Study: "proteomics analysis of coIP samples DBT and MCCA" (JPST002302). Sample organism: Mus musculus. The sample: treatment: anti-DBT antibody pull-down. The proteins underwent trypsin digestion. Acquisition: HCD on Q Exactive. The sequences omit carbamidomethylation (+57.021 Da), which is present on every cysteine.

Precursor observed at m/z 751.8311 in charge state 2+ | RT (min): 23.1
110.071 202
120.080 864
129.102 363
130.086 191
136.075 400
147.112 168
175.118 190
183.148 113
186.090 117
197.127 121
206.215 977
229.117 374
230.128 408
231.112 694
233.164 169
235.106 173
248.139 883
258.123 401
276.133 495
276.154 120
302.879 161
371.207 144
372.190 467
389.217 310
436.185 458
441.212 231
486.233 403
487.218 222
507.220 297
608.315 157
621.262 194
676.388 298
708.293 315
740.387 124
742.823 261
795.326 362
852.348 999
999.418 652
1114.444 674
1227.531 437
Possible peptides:
#1 QFLDFGSSNACEK [99%]
Elemental formula: C64H95N17O23S
Error: -2.1 ppm
Matched intensity: 66%
Backbone bonds with an ion: 11 of 12
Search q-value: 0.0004
Order not shown by the fragments: Q1-F2
Peak labels:
147.112,y1
276.154,y2
436.185,y3
507.220,y4
621.262,y5
708.293,y6
795.326,y7
852.348,y8
999.418,y9
1114.444,y10
276.133,b2
389.217,b3
129.102,y1-H2O
130.086,y1-NH3
258.123,b2-H2O
371.207,b3-H2O
372.190,b3-NH3
486.233,b4-H2O
487.218,b4-NH3
248.139,a2
742.823,precursor-H2O++
229.117,internal-LD
120.080,imm. F